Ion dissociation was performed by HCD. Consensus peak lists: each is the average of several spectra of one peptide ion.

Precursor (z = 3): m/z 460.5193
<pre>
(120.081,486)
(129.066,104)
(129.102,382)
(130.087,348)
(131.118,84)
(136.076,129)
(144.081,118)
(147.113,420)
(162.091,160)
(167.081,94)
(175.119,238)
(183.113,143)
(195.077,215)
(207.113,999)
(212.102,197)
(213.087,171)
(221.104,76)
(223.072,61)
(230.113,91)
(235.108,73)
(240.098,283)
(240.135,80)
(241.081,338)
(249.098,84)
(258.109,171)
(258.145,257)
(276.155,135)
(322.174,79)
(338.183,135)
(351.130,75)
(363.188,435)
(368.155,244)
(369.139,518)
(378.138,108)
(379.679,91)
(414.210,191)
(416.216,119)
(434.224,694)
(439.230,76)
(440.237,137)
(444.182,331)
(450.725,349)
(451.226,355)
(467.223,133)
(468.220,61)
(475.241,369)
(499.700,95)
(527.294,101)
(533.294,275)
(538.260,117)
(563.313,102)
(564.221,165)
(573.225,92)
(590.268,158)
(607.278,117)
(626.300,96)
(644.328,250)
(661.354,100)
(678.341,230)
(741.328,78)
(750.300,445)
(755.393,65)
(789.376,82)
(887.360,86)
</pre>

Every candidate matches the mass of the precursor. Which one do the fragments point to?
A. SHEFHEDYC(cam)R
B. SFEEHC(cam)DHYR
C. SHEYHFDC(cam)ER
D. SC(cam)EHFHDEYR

B, sequence SFEEHC(cam)DHYR. b and y ions that find a matching peak: 1 for A, 9 for B, 1 for C and 3 for D.

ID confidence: 99%
Explained peaks: F immonium = 120.08, Y immonium = 136.08, y1 = 175.12, a2 = 207.11, b2 = 235.11, y2 = 338.18, y6^2 = 444.18, y3 = 475.24, y7-H2O^2 = 499.70, y8-H2O^2 = 564.22, y8^2 = 573.23, y4 = 590.27, y5 = 750.30, y6 = 887.36